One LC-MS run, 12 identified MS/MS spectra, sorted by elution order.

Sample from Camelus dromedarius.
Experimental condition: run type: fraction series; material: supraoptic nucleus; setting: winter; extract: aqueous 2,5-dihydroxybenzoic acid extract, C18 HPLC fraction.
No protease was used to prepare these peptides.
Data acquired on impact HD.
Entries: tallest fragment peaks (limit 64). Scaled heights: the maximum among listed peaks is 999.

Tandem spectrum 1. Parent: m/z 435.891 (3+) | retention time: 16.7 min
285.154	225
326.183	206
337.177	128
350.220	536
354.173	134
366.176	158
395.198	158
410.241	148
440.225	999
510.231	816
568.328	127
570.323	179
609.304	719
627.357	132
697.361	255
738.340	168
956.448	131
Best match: VHLSGDEKNAVH (90%)
Calculated mass: 1304.6473 Da
Labelled peaks:
285.154	225	internal NAV
326.183	206	y3
337.177	128	?
350.220	536	b3
354.173	134	?
366.176	158	?
395.198	158	?
410.241	148	?
440.225	999	y4
510.231	816	?
568.328	127	y5
570.323	179	?
609.304	719	b6
627.357	132	?
697.361	255	y6
738.340	168	b7
956.448	131	y9

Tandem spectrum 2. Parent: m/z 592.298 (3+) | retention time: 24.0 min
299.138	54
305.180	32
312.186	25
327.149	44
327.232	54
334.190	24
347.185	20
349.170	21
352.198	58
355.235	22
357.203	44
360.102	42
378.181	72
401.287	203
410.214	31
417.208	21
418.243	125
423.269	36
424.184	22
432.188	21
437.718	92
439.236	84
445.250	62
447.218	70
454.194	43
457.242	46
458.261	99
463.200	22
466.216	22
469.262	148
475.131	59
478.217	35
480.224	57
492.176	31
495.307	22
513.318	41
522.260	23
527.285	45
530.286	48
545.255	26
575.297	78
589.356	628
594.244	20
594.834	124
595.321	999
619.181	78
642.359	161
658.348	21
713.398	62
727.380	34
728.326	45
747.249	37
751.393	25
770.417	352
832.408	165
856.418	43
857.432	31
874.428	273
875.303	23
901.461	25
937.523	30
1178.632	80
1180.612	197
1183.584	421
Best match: RAALTEAGMPERTEDK (90%)
Calculated mass: 1773.8679 Da
From protein: (E3-independent) E2 ubiquitin-conjugating enzyme (Cadr_000019852, A0A5N4D3N5)
Position in protein: 1196-1211
Labelled peaks:
299.138	54	?
305.180	32	?
312.186	25	?
327.149	44	?
327.232	54	?
334.190	24	?
347.185	20	?
349.170	21	?
352.198	58	?
355.235	22	?
357.203	44	b7^2+
360.102	42	?
378.181	72	?
401.287	203	?
410.214	31	?
417.208	21	?
418.243	125	?
423.269	36	?
424.184	22	?
432.188	21	?
437.718	92	y7^2+
439.236	84	?
445.250	62	?
447.218	70	?
454.194	43	?
457.242	46	?
458.261	99	?
463.200	22	?
466.216	22	?
469.262	148	?
475.131	59	?
478.217	35	?
480.224	57	?
492.176	31	?
495.307	22	b5-18
513.318	41	b5
522.260	23	?
527.285	45	?
530.286	48	?
545.255	26	?
575.297	78	?
589.356	628	?
594.244	20	?
594.834	124	?
595.321	999	?
619.181	78	?
642.359	161	b6
658.348	21	?
713.398	62	b7
727.380	34	?
728.326	45	?
747.249	37	?
751.393	25	?
770.417	352	b8
832.408	165	?
856.418	43	y7-18
857.432	31	?
874.428	273	y7
875.303	23	?
901.461	25	b9
937.523	30	?
1178.632	80	?
1180.612	197	?
1183.584	421	?

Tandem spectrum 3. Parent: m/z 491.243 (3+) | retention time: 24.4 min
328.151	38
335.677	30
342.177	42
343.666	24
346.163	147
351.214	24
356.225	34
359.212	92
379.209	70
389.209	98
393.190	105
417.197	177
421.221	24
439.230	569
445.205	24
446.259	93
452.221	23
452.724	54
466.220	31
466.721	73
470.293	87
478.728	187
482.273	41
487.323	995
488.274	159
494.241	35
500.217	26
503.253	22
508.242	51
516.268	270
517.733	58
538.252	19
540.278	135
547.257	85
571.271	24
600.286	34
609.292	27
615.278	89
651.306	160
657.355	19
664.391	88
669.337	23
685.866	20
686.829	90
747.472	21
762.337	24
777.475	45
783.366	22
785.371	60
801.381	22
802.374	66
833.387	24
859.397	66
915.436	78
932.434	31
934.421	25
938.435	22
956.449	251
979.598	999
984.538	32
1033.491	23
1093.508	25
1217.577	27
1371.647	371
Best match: VAAHHPGDFTPSVH (99%)
Calculated mass: 1470.7004 Da
Labelled peaks:
328.151	38	?
335.677	30	b7^2+
342.177	42	y3
343.666	24	?
346.163	147	internal AHH
351.214	24	a4
356.225	34	?
359.212	92	?
379.209	70	b4
389.209	98	?
393.190	105	b8^2+
417.197	177	internal AAHH
421.221	24	y4-18
439.230	569	y4
445.205	24	?
446.259	93	?
452.221	23	?
452.724	54	?
466.220	31	?
466.721	73	b9^2+
470.293	87	?
478.728	187	y9^2+
482.273	41	?
487.323	995	?
488.274	159	a5
494.241	35	?
500.217	26	?
503.253	22	?
508.242	51	b10-18^2+
516.268	270	b5
517.733	58	?
538.252	19	y10-18^2+
540.278	135	y5
547.257	85	y10^2+
571.271	24	?
600.286	34	b12-18^2+
609.292	27	b12^2+
615.278	89	internal PGDFTP
651.306	160	y12^2+
657.355	19	?
664.391	88	?
669.337	23	y6-18
685.866	20	?
686.829	90	y13^2+
747.472	21	?
762.337	24	?
777.475	45	?
783.366	22	?
785.371	60	b8
801.381	22	?
802.374	66	y7
833.387	24	?
859.397	66	y8
915.436	78	?
932.434	31	b9
934.421	25	?
938.435	22	y9-18
956.449	251	y9
979.598	999	?
984.538	32	?
1033.491	23	b10
1093.508	25	y10
1217.577	27	b12
1371.647	371	?

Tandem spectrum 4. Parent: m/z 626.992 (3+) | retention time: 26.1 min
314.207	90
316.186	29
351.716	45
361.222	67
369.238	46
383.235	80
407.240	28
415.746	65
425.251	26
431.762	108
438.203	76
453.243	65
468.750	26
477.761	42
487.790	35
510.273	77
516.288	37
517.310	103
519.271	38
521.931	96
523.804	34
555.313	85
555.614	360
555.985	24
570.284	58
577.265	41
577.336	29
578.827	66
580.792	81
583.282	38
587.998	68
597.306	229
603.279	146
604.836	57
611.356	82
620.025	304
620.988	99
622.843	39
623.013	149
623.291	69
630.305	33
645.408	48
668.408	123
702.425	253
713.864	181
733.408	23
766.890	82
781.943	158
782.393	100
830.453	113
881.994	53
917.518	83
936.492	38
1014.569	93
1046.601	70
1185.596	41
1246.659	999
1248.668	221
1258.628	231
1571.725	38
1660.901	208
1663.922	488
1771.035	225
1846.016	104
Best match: TLTHGSVVSTRTYEKEA (90%)
Calculated mass: 1877.9483 Da
From protein: Fatty acid-binding protein (Cadr_000013537, A0A5N4DBU0)
Position in protein: 151-167
Labelled peaks:
314.207	90	?
316.186	29	b3
351.716	45	?
361.222	67	?
369.238	46	?
383.235	80	?
407.240	28	?
415.746	65	?
425.251	26	a4
431.762	108	?
438.203	76	?
453.243	65	b4
468.750	26	?
477.761	42	?
487.790	35	?
510.273	77	b5
516.288	37	?
517.310	103	?
519.271	38	?
521.931	96	y14^3+
523.804	34	?
555.313	85	?
555.614	360	y15^3+
555.985	24	?
570.284	58	?
577.265	41	?
577.336	29	?
578.827	66	?
580.792	81	?
583.282	38	?
587.998	68	?
597.306	229	b6
603.279	146	?
604.836	57	?
611.356	82	?
620.025	304	?
620.988	99	prec-18^3+
622.843	39	?
623.013	149	?
623.291	69	?
630.305	33	?
645.408	48	?
668.408	123	?
702.425	253	?
713.864	181	y13^2+
733.408	23	?
766.890	82	b14^2+
781.943	158	?
782.393	100	y14^2+
830.453	113	?
881.994	53	?
917.518	83	?
936.492	38	?
1014.569	93	?
1046.601	70	?
1185.596	41	?
1246.659	999	?
1248.668	221	?
1258.628	231	?
1571.725	38	?
1660.901	208	?
1663.922	488	?
1771.035	225	?
1846.016	104	?

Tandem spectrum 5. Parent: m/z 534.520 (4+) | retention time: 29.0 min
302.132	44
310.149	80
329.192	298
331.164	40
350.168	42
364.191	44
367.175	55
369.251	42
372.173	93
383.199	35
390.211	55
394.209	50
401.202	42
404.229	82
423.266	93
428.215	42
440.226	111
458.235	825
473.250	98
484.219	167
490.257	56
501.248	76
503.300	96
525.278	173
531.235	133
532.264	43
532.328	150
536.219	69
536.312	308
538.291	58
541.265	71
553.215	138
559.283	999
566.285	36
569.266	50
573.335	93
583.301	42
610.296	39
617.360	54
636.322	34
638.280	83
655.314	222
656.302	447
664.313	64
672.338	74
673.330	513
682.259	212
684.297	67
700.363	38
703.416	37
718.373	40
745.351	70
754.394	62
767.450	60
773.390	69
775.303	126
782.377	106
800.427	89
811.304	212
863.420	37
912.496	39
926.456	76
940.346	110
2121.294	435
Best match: IYSHYKQATVGDVNTERPG (90%)
Calculated mass: 2134.0443 Da
From protein: Acyl-CoA-binding protein (Cadr_000006694, A0A5N4E7I5)
Position in protein: 28-46
Labelled peaks:
302.132	44	?
310.149	80	?
329.192	298	y3
331.164	40	?
350.168	42	?
364.191	44	b3
367.175	55	?
369.251	42	?
372.173	93	?
383.199	35	?
390.211	55	?
394.209	50	?
401.202	42	?
404.229	82	?
423.266	93	?
428.215	42	?
440.226	111	y4-18
458.235	825	y4
473.250	98	a4
484.219	167	?
490.257	56	?
501.248	76	b4
503.300	96	?
525.278	173	?
531.235	133	?
532.264	43	?
532.328	150	?
536.219	69	?
536.312	308	?
538.291	58	?
541.265	71	y5-18
553.215	138	?
559.283	999	y5
566.285	36	?
569.266	50	?
573.335	93	?
583.301	42	?
610.296	39	?
617.360	54	?
636.322	34	a5
638.280	83	?
655.314	222	y6-18
656.302	447	y6-17
664.313	64	b5
672.338	74	y13^2+
673.330	513	y6
682.259	212	?
684.297	67	?
700.363	38	?
703.416	37	?
718.373	40	?
745.351	70	?
754.394	62	y7-18
767.450	60	?
773.390	69	?
775.303	126	?
782.377	106	?
800.427	89	?
811.304	212	?
863.420	37	?
912.496	39	?
926.456	76	?
940.346	110	?
2121.294	435	?

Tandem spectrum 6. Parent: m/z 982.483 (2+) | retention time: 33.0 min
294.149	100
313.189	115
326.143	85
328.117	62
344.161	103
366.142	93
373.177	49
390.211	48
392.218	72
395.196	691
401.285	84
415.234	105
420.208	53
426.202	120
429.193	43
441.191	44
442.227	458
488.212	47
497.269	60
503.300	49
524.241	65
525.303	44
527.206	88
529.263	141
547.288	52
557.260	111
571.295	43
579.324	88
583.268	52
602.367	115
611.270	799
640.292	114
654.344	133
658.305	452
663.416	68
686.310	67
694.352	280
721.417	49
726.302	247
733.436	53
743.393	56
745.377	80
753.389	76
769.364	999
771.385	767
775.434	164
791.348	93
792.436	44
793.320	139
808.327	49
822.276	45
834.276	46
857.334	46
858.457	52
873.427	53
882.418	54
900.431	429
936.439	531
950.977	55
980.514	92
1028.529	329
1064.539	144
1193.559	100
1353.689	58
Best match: IAQESEIEKPIDSETKM[Oxidation] (99%)
Calculated mass: 1962.9456 Da
From protein: Amino acid transporter (Cadr_000004080, A0A5N4ECJ4)
Position in protein: 419-435
Labelled peaks:
294.149	100	y2
313.189	115	b3
326.143	85	?
328.117	62	?
344.161	103	?
366.142	93	?
373.177	49	?
390.211	48	?
392.218	72	?
395.196	691	y3
401.285	84	?
415.234	105	?
420.208	53	?
426.202	120	?
429.193	43	?
441.191	44	?
442.227	458	b4
488.212	47	?
497.269	60	?
503.300	49	?
524.241	65	y4
525.303	44	?
527.206	88	?
529.263	141	b5
547.288	52	?
557.260	111	?
571.295	43	?
579.324	88	?
583.268	52	?
602.367	115	?
611.270	799	y5
640.292	114	b6-18
654.344	133	?
658.305	452	b6
663.416	68	?
686.310	67	?
694.352	280	?
721.417	49	?
726.302	247	y6
733.436	53	?
743.393	56	a7
745.377	80	?
753.389	76	b7-18
769.364	999	?
771.385	767	b7
775.434	164	?
791.348	93	?
792.436	44	?
793.320	139	?
808.327	49	?
822.276	45	?
834.276	46	?
857.334	46	?
858.457	52	?
873.427	53	?
882.418	54	b8-18
900.431	429	b8
936.439	531	y8
950.977	55	?
980.514	92	?
1028.529	329	b9
1064.539	144	y9
1193.559	100	y10
1353.689	58	b12

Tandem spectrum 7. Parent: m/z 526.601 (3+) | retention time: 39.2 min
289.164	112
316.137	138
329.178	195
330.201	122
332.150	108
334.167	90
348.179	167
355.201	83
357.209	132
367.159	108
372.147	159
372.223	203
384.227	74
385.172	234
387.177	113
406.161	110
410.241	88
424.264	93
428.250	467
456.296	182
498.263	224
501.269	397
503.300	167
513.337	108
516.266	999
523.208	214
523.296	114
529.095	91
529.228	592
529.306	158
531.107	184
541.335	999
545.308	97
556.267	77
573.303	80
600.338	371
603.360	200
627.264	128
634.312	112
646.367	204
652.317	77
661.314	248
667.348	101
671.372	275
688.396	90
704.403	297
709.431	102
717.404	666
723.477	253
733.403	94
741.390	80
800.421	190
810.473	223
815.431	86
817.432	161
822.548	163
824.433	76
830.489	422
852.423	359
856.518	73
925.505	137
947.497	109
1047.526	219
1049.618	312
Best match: FEEPKFEAVEKPQ (90%)
Calculated mass: 1576.7773 Da
From protein: ATP synthase peripheral stalk subunit F6, mitochondrial (Cadr_000001018, A0A5N4EK76)
Position in protein: 179-191
Labelled peaks:
289.164	112	?
316.137	138	?
329.178	195	?
330.201	122	?
332.150	108	?
334.167	90	?
348.179	167	?
355.201	83	y3-17
357.209	132	?
367.159	108	?
372.147	159	?
372.223	203	y3
384.227	74	?
385.172	234	?
387.177	113	?
406.161	110	b3
410.241	88	?
424.264	93	?
428.250	467	?
456.296	182	?
498.263	224	?
501.269	397	y4
503.300	167	?
513.337	108	?
516.266	999	?
523.208	214	?
523.296	114	?
529.095	91	?
529.228	592	?
529.306	158	?
531.107	184	?
541.335	999	?
545.308	97	?
556.267	77	?
573.303	80	?
600.338	371	y5
603.360	200	?
627.264	128	?
634.312	112	?
646.367	204	?
652.317	77	?
661.314	248	?
667.348	101	?
671.372	275	y6
688.396	90	?
704.403	297	?
709.431	102	?
717.404	666	?
723.477	253	?
733.403	94	?
741.390	80	?
800.421	190	y7
810.473	223	?
815.431	86	?
817.432	161	?
822.548	163	?
824.433	76	?
830.489	422	?
852.423	359	?
856.518	73	?
925.505	137	?
947.497	109	y8
1047.526	219	?
1049.618	312	?

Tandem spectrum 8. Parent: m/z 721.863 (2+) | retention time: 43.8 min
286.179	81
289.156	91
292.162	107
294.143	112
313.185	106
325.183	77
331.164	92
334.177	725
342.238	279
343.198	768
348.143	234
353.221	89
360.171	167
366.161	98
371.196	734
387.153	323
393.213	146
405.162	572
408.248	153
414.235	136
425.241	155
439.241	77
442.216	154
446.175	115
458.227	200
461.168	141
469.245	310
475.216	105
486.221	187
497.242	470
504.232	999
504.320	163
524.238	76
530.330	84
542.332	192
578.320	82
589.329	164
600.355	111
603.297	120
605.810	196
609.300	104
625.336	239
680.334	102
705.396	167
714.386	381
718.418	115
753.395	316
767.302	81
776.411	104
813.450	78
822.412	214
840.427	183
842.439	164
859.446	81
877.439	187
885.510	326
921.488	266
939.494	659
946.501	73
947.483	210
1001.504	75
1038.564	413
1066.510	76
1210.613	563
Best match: YGLYKQSVVGDVD (99%)
Calculated mass: 1441.7089 Da
From protein: Acyl-CoA-binding domain-containing protein 7 (Cadr_000026770, A0A5N4C4S9)
Position in protein: 30-42
Labelled peaks:
286.179	81	internal SVV
289.156	91	?
292.162	107	?
294.143	112	?
313.185	106	?
325.183	77	?
331.164	92	?
334.177	725	b3
342.238	279	?
343.198	768	internal SVVG
348.143	234	y3
353.221	89	?
360.171	167	?
366.161	98	?
371.196	734	internal VVGD
387.153	323	y4-18
393.213	146	?
405.162	572	y4
408.248	153	?
414.235	136	internal QSVV
425.241	155	?
439.241	77	?
442.216	154	?
446.175	115	?
458.227	200	?
461.168	141	?
469.245	310	a4
475.216	105	?
486.221	187	y5-18
497.242	470	b4
504.232	999	y5
504.320	163	?
524.238	76	?
530.330	84	?
542.332	192	?
578.320	82	?
589.329	164	?
600.355	111	?
603.297	120	y6
605.810	196	b11^2+
609.300	104	?
625.336	239	b5
680.334	102	?
705.396	167	?
714.386	381	?
718.418	115	?
753.395	316	b6
767.302	81	?
776.411	104	?
813.450	78	?
822.412	214	b7-18
840.427	183	b7
842.439	164	?
859.446	81	?
877.439	187	?
885.510	326	?
921.488	266	b8-18
939.494	659	b8
946.501	73	?
947.483	210	?
1001.504	75	?
1038.564	413	b9
1066.510	76	?
1210.613	563	b11

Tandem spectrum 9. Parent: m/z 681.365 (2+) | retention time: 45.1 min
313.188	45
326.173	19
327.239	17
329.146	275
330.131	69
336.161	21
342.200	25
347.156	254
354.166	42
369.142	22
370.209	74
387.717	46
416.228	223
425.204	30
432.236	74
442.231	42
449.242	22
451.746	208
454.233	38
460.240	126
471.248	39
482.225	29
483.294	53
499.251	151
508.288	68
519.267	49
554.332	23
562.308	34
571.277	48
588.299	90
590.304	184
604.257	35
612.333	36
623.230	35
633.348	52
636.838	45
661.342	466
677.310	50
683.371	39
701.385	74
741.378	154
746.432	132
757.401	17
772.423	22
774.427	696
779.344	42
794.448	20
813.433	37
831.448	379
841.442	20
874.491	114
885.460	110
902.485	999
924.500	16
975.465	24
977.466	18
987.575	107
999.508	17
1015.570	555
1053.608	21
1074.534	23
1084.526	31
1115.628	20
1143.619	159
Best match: RFQSAAIGALQEA (99%)
Calculated mass: 1360.7099 Da
From protein: Histone H3 (Cadr_000019824, A0A5N4D610)
Position in protein: 84-96
Labelled peaks:
313.188	45	internal ALQ
326.173	19	?
327.239	17	?
329.146	275	y3-18
330.131	69	y3-17
336.161	21	?
342.200	25	?
347.156	254	y3
354.166	42	?
369.142	22	?
370.209	74	internal GALQ
387.717	46	b7^2+
416.228	223	b8^2+
425.204	30	?
432.236	74	b3
442.231	42	y4-18
449.242	22	?
451.746	208	b9^2+
454.233	38	?
460.240	126	y4
471.248	39	?
482.225	29	?
483.294	53	?
499.251	151	?
508.288	68	b10^2+
519.267	49	b4
554.332	23	?
562.308	34	a5
571.277	48	y6-17
588.299	90	y6
590.304	184	b5
604.257	35	?
612.333	36	?
623.230	35	?
633.348	52	a6
636.838	45	b12^2+
661.342	466	b6
677.310	50	?
683.371	39	y7-18
701.385	74	y7
741.378	154	?
746.432	132	a7
757.401	17	b7-17
772.423	22	y8
774.427	696	b7
779.344	42	?
794.448	20	?
813.433	37	b8-18
831.448	379	b8
841.442	20	?
874.491	114	a9
885.460	110	b9-17
902.485	999	b9
924.500	16	?
975.465	24	?
977.466	18	?
987.575	107	a10
999.508	17	?
1015.570	555	b10
1053.608	21	?
1074.534	23	?
1084.526	31	?
1115.628	20	a11
1143.619	159	b11

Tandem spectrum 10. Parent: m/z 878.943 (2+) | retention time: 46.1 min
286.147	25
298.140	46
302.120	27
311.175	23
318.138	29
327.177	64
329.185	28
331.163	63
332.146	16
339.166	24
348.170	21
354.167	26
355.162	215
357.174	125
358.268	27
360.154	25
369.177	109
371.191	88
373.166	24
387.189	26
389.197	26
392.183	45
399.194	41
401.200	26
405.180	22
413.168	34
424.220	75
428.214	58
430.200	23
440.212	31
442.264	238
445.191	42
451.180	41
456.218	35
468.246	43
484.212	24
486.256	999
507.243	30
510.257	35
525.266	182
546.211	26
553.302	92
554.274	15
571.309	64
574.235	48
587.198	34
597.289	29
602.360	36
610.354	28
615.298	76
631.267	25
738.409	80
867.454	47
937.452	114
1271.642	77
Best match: LKEAPAQEQFEPEQL (99%)
Calculated mass: 1755.8679 Da
From protein: G protein-regulated inducer of neurite outgrowth 3 (Cadr_000002025, A0A5N4EF95)
Position in protein: 344-358
Labelled peaks:
286.147	25	?
298.140	46	internal EAP
302.120	27	?
311.175	23	?
318.138	29	?
327.177	64	?
329.185	28	?
331.163	63	?
332.146	16	?
339.166	24	?
348.170	21	?
354.167	26	?
355.162	215	internal PEQ
357.174	125	?
358.268	27	?
360.154	25	?
369.177	109	internal EAPA
371.191	88	y3-18
373.166	24	?
387.189	26	?
389.197	26	y3
392.183	45	?
399.194	41	?
401.200	26	?
405.180	22	?
413.168	34	?
424.220	75	?
428.214	58	?
430.200	23	?
440.212	31	?
442.264	238	b4
445.191	42	?
451.180	41	?
456.218	35	?
468.246	43	y4-18
484.212	24	?
486.256	999	y4
507.243	30	?
510.257	35	?
525.266	182	?
546.211	26	?
553.302	92	?
554.274	15	?
571.309	64	?
574.235	48	?
587.198	34	?
597.289	29	y5-18
602.360	36	?
610.354	28	b6
615.298	76	y5
631.267	25	?
738.409	80	b7
867.454	47	b8
937.452	114	?
1271.642	77	b11

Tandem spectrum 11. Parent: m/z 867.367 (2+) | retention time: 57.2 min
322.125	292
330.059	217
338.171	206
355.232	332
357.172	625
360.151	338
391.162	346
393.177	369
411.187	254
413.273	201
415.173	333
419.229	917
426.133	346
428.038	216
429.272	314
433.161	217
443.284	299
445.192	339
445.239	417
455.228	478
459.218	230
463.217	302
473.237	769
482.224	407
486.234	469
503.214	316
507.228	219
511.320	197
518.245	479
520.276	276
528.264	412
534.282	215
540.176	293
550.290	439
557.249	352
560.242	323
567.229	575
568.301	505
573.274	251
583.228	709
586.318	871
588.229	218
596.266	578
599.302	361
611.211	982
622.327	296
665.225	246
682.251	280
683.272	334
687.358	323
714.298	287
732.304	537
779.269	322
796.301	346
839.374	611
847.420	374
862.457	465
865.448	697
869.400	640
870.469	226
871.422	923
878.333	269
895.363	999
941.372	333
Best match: YDM[Oxidation]NAANVGWNGSTFA (99%)
Calculated mass: 1732.7151 Da
From protein: Macrophage migration inhibitory factor (Cadr_000028313, A0A5N4C8Q5)
Position in protein: 100-115
Labelled peaks:
322.125	292	?
330.059	217	?
338.171	206	y3
355.232	332	?
357.172	625	?
360.151	338	internal NGST
391.162	346	?
393.177	369	internal GSTF
411.187	254	?
413.273	201	?
415.173	333	internal GWNG
419.229	917	?
426.133	346	b3
428.038	216	?
429.272	314	?
433.161	217	?
443.284	299	?
445.192	339	?
445.239	417	?
455.228	478	?
459.218	230	?
463.217	302	?
473.237	769	?
482.224	407	y5
486.234	469	?
503.214	316	?
507.228	219	?
511.320	197	?
518.245	479	?
520.276	276	?
528.264	412	?
534.282	215	?
540.176	293	b4
550.290	439	?
557.249	352	?
560.242	323	?
567.229	575	?
568.301	505	?
573.274	251	?
583.228	709	?
586.318	871	?
588.229	218	?
596.266	578	y6
599.302	361	?
611.211	982	b5
622.327	296	?
665.225	246	b6-17
682.251	280	b6
683.272	334	?
687.358	323	?
714.298	287	?
732.304	537	?
779.269	322	b7-17
796.301	346	b7
839.374	611	y8
847.420	374	?
862.457	465	?
865.448	697	?
869.400	640	?
870.469	226	?
871.422	923	?
878.333	269	b8-17
895.363	999	b8
941.372	333	?

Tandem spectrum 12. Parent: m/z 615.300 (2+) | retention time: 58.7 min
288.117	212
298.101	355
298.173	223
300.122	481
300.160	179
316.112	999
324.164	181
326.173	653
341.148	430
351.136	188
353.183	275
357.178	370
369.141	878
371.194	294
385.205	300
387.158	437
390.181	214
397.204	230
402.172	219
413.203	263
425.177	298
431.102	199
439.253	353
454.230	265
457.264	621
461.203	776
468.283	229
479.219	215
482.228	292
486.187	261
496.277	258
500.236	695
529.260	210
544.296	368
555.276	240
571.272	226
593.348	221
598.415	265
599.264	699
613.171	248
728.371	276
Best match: EDAALGESPDLL (90%)
Calculated mass: 1228.5823 Da
From protein: Proenkephalin-A (Cadr_000027414, A0A5N4CBV3)
Position in protein: 146-157
Labelled peaks:
288.117	212	a3
298.101	355	b3-18
298.173	223	?
300.122	481	?
300.160	179	?
316.112	999	b3
324.164	181	?
326.173	653	?
341.148	430	?
351.136	188	?
353.183	275	?
357.178	370	?
369.141	878	b4-18
371.194	294	internal DAAL
385.205	300	?
387.158	437	b4
390.181	214	?
397.204	230	?
402.172	219	?
413.203	263	internal SPDL
425.177	298	?
431.102	199	?
439.253	353	y4-18
454.230	265	?
457.264	621	y4
461.203	776	?
468.283	229	?
479.219	215	?
482.228	292	b5-18
486.187	261	?
496.277	258	?
500.236	695	b5
529.260	210	?
544.296	368	y5
555.276	240	?
571.272	226	?
593.348	221	?
598.415	265	?
599.264	699	?
613.171	248	?
728.371	276	?